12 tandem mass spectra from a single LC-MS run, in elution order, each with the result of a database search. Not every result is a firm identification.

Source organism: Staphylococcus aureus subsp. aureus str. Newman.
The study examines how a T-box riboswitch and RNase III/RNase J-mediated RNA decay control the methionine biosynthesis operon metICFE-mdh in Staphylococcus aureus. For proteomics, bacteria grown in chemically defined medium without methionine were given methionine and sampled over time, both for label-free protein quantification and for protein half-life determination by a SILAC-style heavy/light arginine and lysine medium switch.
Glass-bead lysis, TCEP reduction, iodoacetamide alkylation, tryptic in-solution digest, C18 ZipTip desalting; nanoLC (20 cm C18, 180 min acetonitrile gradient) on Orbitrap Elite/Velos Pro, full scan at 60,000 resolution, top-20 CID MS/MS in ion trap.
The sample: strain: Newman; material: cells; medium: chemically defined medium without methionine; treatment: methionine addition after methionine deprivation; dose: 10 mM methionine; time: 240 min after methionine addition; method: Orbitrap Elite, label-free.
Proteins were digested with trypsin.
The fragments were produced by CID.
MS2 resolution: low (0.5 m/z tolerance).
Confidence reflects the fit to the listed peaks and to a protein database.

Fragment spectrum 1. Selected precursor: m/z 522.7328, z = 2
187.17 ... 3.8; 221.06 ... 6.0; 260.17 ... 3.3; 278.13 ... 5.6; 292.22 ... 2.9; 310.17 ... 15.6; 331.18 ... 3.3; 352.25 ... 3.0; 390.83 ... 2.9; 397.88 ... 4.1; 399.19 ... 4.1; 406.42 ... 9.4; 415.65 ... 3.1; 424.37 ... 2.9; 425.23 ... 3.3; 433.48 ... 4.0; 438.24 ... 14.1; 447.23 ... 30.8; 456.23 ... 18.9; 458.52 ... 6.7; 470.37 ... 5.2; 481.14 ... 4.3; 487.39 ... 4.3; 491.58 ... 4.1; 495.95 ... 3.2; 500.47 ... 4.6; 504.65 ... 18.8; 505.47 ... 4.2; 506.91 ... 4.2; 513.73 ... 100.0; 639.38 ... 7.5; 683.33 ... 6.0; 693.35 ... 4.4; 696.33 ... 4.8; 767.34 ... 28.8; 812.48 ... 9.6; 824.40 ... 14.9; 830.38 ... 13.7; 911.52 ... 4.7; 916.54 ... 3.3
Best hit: TIHEGTGAGSD, firm
Molecular formula: C41H65N13O19
Explained intensity: 65%
Backbone bonds with an ion: 8 of 10
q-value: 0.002
Assignments: 187.17 [a2] | 221.06 [y2] | 260.17 [y3-H2O] | 278.13 [y3] | 331.18 [y4-H2O] | 352.25 [b3] | 415.65 [y9^2] | 447.23 [b10-H2O^2] | 456.23 [b10^2] | 481.14 [b4] | 513.73 [prec-H2O^2] | 639.38 [b6] | 693.35 [y8] | 696.33 [b7] | 767.34 [b8] | 824.40 [b9] | 830.38 [y9] | 911.52 [b10]

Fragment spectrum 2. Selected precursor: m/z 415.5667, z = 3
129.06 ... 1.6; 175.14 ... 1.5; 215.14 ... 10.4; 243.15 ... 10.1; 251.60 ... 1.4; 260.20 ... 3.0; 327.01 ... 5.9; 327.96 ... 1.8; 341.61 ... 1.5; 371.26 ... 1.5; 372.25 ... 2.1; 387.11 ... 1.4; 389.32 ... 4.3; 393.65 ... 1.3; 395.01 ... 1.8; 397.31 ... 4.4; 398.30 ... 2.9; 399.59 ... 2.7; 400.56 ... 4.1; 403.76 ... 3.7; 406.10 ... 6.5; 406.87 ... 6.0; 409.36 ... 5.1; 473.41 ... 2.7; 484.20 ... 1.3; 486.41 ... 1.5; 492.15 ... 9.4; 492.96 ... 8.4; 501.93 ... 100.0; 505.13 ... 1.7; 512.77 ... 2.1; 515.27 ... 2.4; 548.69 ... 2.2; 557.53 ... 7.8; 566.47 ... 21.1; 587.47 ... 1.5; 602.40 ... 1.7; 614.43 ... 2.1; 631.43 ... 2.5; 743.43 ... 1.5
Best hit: LEGTNVELGK[+57.0215]K, fair
Assignments: 215.14 [a2] | 243.15 [b2] | 389.32 [y3] | 473.41 [y8^2] | 501.93 [y9^2] | 515.27 [b5] | 566.47 [y10^2] | 614.43 [b6] | 631.43 [y5] | 743.43 [b7]

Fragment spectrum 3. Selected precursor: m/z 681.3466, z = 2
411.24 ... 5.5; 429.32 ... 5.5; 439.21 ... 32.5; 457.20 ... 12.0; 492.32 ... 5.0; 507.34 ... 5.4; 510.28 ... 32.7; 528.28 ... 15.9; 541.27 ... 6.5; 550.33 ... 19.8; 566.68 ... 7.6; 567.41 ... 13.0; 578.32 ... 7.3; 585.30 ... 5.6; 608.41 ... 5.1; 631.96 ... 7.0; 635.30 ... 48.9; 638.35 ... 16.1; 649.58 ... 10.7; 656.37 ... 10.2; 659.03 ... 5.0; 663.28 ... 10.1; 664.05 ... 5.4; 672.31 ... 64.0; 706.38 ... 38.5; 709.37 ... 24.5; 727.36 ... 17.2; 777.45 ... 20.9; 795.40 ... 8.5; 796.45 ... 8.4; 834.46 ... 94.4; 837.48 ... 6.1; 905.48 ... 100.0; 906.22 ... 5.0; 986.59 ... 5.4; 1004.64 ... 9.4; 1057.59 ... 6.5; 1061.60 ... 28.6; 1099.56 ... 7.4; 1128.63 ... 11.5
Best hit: AGTAGVAGAAGAMAASK, firm
Molecular formula: C55H96N18O20S
Explained intensity: 82%
Backbone bonds with an ion: 11 of 16
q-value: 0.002
Assignments: 429.32 [a6] | 439.21 [b6-H2O] | 457.20 [b6] | 507.34 [y5] | 510.28 [b7-H2O] | 528.28 [b7] | 578.32 [y6] | 585.30 [b8] | 635.30 [y7] | 638.35 [b9-H2O] | 656.37 [b9] | 672.31 [prec-H2O^2] | 706.38 [y8] | 709.37 [b10-H2O] | 727.36 [b10] | 777.45 [y9] | 834.46 [y10] | 837.48 [b12-H2O] | 905.48 [y11] | 1004.64 [y12] | 1057.59 [b14] | 1061.60 [y13] | 1128.63 [b15]

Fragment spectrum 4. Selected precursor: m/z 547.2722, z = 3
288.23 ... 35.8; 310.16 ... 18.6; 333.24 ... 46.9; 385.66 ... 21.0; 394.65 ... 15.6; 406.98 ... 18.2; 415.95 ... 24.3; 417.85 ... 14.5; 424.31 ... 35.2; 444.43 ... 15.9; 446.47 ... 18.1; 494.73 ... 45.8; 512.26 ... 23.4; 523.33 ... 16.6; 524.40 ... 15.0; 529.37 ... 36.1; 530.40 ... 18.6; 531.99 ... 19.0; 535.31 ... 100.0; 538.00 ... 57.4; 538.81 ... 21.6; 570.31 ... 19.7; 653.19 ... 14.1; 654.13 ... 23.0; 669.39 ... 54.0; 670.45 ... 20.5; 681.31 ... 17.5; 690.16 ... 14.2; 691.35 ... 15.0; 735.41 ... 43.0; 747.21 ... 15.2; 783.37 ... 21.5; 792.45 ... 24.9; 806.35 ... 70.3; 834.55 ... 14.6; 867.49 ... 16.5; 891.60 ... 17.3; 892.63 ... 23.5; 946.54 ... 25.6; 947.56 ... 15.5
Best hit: [+57.0215]-EKFNTEVTENLMK, speculative or EK[+57.0215]FNTEVTENLMK, speculative
The fragments leave the site open.
Assignments (first sequence): 394.65 [b6-H2O^2] | 417.85 [y7^2] | 494.73 [b8-H2O^2] | 735.41 [y6] | 747.21 [b12^2] | 806.35 [b6] | 834.55 [y7]

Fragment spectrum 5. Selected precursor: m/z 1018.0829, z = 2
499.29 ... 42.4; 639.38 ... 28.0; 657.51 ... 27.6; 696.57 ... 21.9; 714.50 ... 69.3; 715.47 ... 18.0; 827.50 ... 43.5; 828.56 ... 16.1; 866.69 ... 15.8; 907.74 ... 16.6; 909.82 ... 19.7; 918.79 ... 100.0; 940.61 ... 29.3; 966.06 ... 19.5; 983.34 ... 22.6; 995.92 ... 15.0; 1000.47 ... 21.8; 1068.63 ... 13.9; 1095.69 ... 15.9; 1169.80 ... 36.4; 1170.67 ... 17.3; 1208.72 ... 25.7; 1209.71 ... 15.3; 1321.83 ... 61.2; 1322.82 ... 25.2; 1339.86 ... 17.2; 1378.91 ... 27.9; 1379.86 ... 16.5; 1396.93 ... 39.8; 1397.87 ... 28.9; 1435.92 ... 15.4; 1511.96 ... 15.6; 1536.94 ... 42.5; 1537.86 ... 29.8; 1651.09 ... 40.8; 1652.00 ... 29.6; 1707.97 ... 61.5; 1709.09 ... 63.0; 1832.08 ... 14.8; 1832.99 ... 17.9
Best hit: unassigned

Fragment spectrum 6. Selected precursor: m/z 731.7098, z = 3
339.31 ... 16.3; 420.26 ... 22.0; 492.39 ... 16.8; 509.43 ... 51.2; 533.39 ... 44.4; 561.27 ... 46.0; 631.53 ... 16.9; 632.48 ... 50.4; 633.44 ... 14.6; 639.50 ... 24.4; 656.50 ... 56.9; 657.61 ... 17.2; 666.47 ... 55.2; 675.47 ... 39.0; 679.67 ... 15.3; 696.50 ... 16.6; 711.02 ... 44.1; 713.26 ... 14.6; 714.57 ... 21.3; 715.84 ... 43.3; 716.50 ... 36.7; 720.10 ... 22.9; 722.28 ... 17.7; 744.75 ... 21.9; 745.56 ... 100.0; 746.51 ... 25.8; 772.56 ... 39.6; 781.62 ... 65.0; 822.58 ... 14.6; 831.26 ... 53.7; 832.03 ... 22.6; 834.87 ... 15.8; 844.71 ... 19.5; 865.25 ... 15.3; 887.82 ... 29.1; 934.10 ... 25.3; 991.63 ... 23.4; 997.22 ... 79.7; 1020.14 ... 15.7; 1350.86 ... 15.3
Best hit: VTYTPHVDTGDYVIVIN[+0.9840]ASK, good
Molecular formula: C99H153N23O33
Explained intensity: 51%
Backbone bonds with an ion: 7 of 19
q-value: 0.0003
Assignments: 420.26 [y4] | 533.39 [y5] | 632.48 [y6] | 633.44 [y6 M+1] | 666.47 [b12-H2O^2] | 675.47 [b12^2] | 745.56 [y7] | 746.51 [y7 M+1] | 772.56 [b14-H2O^2] | 781.62 [b14^2] | 831.26 [b15^2] | 844.71 [y8] | 865.25 [y16^2] | 887.82 [b16^2] | 997.22 [y18^2]

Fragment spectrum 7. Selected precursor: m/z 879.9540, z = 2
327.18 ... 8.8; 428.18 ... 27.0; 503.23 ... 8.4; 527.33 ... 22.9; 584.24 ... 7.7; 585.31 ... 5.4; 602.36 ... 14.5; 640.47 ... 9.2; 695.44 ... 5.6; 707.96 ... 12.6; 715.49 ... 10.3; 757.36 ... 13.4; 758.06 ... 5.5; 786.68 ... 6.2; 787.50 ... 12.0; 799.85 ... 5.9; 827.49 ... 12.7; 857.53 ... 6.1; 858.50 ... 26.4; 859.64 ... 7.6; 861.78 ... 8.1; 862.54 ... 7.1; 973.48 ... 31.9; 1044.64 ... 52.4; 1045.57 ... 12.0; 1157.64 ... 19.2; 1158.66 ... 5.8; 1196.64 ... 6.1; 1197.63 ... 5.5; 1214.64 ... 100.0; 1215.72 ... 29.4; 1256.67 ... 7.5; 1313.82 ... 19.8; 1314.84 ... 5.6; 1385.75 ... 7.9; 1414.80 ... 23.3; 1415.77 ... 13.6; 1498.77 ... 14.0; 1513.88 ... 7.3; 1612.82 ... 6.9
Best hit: [+57.0215]-STVTVGLADAFHELNK, fair
Assignments: 327.18 [b3-H2O] | 428.18 [b4-H2O] | 503.23 [y4] | 527.33 [b5-H2O] | 584.24 [b6-H2O] | 602.36 [b6] | 640.47 [y5] | 707.96 [y13^2] | 715.49 [b7] | 757.36 [y14^2] | 786.68 [b8] | 787.50 [y6] | 858.50 [y7] | 859.64 [y7 M+1] | 973.48 [y8] | 1044.64 [y9] | 1045.57 [y9 M+1] | 1157.64 [y10] | 1158.66 [y10 M+1] | 1196.64 [y11-H2O] | 1214.64 [y11] | 1215.72 [y11 M+1] | 1256.67 [b12] | 1313.82 [y12] | 1314.84 [y12 M+1] | 1385.75 [b13] | 1414.80 [y13] | 1415.77 [y13 M+1] | 1498.77 [b14] | 1513.88 [y14] | 1612.82 [b15]

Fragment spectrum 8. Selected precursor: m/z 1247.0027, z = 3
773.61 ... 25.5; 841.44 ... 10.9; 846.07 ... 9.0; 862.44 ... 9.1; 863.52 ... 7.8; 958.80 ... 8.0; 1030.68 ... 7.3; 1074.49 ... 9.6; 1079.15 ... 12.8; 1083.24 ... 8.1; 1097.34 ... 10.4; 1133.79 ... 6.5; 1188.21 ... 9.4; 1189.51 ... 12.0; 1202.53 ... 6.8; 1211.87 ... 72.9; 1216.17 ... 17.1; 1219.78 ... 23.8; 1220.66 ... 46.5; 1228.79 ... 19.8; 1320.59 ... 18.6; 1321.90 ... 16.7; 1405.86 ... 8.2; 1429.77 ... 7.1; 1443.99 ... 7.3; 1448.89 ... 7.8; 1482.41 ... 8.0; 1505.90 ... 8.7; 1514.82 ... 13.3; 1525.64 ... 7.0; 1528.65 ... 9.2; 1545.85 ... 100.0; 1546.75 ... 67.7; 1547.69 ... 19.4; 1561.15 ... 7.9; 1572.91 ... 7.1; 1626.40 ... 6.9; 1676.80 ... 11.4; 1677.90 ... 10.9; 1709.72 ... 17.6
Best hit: LKLELLPNVQNPVISVTTTMPGATPQSTQDEISSK isolated at M+2, speculative or LKLELLPNVQN[+0.9840]PVISVTTTMPGATPQSTQDEISSK isolated at M+1, speculative or LKLELLPN[+0.9840]VQNPVISVTTTMPGATPQSTQDEISSK isolated at M+1, speculative
The extra dalton could be deamidation or an isotope peak.
Assignments (first sequence): 773.61 [y15^2] | 1189.51 [y23^2] | 1202.53 [y11-NH3] | 1219.78 [y11] | 1320.59 [y12] | 1448.89 [y14] | 1528.65 [y15-NH3] | 1545.85 [y15] | 1546.75 [y15 M+1] | 1676.80 [y16] | 1677.90 [y16 M+1]

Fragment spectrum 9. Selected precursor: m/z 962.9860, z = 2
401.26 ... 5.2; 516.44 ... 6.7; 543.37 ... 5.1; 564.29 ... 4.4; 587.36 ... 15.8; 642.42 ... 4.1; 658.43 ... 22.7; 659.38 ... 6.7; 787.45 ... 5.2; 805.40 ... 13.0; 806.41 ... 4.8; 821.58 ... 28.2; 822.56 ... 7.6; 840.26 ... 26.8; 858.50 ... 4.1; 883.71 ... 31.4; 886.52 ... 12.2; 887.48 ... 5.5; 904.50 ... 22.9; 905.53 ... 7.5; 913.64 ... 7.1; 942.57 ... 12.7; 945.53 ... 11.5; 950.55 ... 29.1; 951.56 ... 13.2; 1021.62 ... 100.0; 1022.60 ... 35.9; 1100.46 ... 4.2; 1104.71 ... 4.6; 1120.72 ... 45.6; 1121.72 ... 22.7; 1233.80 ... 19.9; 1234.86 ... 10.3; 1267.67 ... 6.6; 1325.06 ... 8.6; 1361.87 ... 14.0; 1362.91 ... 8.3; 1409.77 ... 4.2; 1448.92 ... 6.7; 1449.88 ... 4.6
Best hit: VFDN[+0.9840]SQLVAEYAADIIR, fair or VFDNSQ[+0.9840]LVAEYAADIIR, speculative
The fragments leave the site open.
Assignments (first sequence): 401.26 [y3] | 516.44 [y4] | 564.29 [b5] | 587.36 [y5] | 658.43 [y6] | 659.38 [y6 M+1] | 787.45 [b7-H2O] | 805.40 [b7] | 806.41 [b7 M+1] | 821.58 [y7] | 822.56 [y7 M+1] | 840.26 [y15^2] | 886.52 [b8-H2O] | 904.50 [b8] | 905.53 [b8 M+1] | 913.64 [y16^2] | 950.55 [y8] | 951.56 [y8 M+1] | 1021.62 [y9] | 1022.60 [y9 M+1] | 1104.71 [b10] | 1120.72 [y10] | 1121.72 [y10 M+1] | 1233.80 [y11] | 1234.86 [y11 M+1] | 1267.67 [b11] | 1361.87 [y12] | 1362.91 [y12 M+1] | 1409.77 [b13] | 1448.92 [y13] | 1449.88 [y13 M+1]

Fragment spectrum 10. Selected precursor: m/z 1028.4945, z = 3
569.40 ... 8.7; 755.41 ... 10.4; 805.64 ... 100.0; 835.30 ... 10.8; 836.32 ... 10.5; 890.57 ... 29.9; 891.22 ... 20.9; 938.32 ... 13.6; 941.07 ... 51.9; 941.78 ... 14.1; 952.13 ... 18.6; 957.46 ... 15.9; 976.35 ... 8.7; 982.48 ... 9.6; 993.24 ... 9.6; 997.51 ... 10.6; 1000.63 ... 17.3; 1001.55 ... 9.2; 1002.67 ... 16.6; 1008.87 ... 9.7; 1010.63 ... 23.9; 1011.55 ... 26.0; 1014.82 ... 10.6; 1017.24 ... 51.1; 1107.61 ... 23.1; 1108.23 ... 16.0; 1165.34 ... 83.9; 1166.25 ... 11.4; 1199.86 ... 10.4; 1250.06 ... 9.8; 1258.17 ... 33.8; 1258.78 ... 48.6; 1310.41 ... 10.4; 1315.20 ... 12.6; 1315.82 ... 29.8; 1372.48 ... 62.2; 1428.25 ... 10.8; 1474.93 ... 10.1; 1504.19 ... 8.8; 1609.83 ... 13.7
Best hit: [+26.0157]-DAQNNWDFWTGLPEALHQVTILMSDR, tentative
Assignments: 755.41 [b6] | 805.64 [y14^2] | 835.30 [y7] | 890.57 [y16^2] | 941.07 [y17^2] | 1011.55 [b17^2] | 1017.24 [b8] | 1107.61 [y19^2] | 1165.34 [y20^2] | 1258.17 [y21^2] | 1315.20 [y22^2] | 1372.48 [y23^2] | 1609.83 [y14]

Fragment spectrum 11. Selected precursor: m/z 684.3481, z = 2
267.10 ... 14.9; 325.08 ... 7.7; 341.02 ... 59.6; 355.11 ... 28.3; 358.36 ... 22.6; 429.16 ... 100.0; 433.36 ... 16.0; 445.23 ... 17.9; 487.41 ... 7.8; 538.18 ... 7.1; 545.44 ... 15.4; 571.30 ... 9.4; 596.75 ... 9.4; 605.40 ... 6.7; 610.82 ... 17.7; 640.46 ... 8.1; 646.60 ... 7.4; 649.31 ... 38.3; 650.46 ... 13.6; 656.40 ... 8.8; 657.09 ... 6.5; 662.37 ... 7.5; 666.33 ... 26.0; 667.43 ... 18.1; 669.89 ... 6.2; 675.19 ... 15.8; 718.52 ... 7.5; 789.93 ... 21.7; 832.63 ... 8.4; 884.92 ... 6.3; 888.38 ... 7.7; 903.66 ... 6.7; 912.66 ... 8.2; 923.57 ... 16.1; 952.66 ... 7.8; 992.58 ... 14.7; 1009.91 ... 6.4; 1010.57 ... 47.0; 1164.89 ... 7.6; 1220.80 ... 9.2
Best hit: [+26.0157]-LLYAYC[+57.0215]LSPIE, fair
Assignments: 358.36 [y3] | 445.23 [y4] | 487.41 [b4] | 650.46 [b5] | 675.19 [prec-H2O^2] | 718.52 [y6] | 923.57 [b7] | 952.66 [y8] | 992.58 [b8-H2O] | 1010.57 [b8] | 1220.80 [b10]

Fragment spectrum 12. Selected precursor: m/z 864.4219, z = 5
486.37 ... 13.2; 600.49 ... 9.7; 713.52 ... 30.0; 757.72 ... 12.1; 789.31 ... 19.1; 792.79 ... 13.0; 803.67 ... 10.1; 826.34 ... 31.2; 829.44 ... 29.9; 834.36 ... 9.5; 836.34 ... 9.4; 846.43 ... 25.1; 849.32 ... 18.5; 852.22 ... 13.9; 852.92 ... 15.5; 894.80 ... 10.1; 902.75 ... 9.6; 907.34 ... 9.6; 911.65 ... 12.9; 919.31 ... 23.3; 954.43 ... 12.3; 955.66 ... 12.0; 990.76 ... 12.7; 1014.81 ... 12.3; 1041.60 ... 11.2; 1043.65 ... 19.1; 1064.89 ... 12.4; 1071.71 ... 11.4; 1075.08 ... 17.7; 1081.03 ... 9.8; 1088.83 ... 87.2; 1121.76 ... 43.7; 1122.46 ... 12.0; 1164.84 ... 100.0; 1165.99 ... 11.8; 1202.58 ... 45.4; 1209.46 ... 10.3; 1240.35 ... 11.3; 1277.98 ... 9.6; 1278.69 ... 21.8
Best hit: IYSEEDKTLEIDVRDEGEVTASDITHDSDVEILNPELK isolated at M+1, tentative
Assignments: 486.37 [y4] | 600.49 [y5] | 713.52 [y6] | 826.34 [y7] | 846.43 [b14^2] | 1088.83 [b29^3] | 1121.76 [b30^3] | 1164.84 [b31^3] | 1202.58 [b32^3]